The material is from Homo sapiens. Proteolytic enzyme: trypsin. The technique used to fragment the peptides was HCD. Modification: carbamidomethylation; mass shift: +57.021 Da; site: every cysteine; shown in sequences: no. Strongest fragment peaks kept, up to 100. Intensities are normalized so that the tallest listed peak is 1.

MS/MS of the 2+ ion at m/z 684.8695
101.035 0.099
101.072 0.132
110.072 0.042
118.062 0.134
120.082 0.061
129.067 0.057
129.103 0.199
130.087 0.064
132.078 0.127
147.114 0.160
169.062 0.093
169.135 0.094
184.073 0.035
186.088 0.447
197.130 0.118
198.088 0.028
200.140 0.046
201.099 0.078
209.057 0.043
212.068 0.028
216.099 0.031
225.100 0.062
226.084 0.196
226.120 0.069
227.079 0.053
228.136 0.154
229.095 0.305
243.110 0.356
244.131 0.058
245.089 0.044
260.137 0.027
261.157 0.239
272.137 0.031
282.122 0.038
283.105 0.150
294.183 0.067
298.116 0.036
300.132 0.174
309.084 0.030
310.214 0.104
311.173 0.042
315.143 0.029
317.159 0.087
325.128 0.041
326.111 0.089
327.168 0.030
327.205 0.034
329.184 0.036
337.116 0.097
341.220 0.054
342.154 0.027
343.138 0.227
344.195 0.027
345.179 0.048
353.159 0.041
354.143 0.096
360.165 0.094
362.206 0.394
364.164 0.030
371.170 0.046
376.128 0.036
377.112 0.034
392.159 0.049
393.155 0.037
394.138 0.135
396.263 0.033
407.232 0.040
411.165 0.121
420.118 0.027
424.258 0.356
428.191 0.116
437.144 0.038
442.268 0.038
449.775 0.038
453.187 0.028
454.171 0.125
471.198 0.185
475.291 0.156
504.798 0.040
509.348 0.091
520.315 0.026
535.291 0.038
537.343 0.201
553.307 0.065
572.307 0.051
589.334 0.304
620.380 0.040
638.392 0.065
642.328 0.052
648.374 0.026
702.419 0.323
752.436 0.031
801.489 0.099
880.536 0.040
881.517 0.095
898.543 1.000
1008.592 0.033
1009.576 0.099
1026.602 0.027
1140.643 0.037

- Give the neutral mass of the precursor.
  Take the m/z, subtract 1.00728, multiply what remains by 2, and you get 1367.724 Da.

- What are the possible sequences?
  (carb)-GQNQPVLNITNK, probability 99%

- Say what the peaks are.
  y8+ at 898.543, y3+ at 362.206, QN internal at 243.110, PVLN internal at 424.258, y6+ at 702.419, b2+ at 229.095, y5+ at 589.334, y2+ at 261.157, b3+ at 343.138, PVLNI internal at 537.343, y1-H2O+ at 129.103, b4+ at 471.198, y1+ at 147.114, y4+ at 475.291, LN internal at 228.136, imm Q at 101.072, b4-NH3+ at 454.171, PV internal at 197.130, PVL internal at 310.214, y7+ at 801.489, b1+ at 101.035, y9-NH3+ at 1009.576, y8-NH3+ at 881.517, PV-CO internal at 169.135, b3-NH3+ at 326.111, a2+ at 201.099, QP internal at 226.120, PVLNIT internal at 638.392, y1-NH3+ at 130.087, y2-NH3+ at 244.131, LNI internal at 341.220, y5-NH3+ at 572.307, y3-NH3+ at 345.179, QNQ internal at 371.170, LN-CO internal at 200.140, NIT-H2O internal at 311.173, b3-H2O+ at 325.128, y8-H2O+ at 880.536, y9-H2O++ at 504.798, LNIT internal at 442.268, y8++ at 449.775, y10+ at 1140.643, NIT internal at 329.184, VLN internal at 327.205, y9-H2O+ at 1008.592, TN internal at 216.099, a3+ at 315.143, b2-NH3+ at 212.068, TN-H2O internal at 198.088, b4-H2O+ at 453.187, y9+ at 1026.602, y3-H2O+ at 344.195

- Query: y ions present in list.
  y1, y2, y3, y4, y5, y6, y7, y8, y9 and y10.

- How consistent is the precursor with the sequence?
  Calculated m/z: 684.8651; error: +6.4 ppm.

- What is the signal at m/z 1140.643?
  That peak, m/z 1140.643, is y10+: the last 10 residues (NQPVLNITNK), charge 1+.

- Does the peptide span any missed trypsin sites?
  It has none.